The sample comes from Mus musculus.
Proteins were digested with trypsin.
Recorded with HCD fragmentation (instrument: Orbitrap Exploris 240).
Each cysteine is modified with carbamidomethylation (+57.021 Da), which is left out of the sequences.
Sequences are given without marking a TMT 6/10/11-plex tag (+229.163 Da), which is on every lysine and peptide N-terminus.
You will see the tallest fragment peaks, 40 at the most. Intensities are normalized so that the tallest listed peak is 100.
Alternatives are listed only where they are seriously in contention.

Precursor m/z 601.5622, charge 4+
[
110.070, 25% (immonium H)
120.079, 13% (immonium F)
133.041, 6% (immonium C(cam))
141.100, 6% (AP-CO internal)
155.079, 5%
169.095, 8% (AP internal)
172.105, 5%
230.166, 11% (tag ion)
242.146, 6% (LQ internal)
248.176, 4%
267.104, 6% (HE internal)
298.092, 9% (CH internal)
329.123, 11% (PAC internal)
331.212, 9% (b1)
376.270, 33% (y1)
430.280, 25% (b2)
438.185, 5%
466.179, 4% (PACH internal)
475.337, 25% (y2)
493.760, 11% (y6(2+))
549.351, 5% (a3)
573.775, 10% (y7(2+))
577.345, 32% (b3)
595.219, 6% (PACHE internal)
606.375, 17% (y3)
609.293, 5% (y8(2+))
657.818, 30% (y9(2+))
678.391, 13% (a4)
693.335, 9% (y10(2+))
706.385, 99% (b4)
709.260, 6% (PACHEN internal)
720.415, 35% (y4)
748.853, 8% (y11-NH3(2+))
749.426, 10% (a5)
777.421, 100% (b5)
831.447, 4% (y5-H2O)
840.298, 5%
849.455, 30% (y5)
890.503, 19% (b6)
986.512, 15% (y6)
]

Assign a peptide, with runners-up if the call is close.
TVFEALQAPACHENMVK
Confidence: 0.99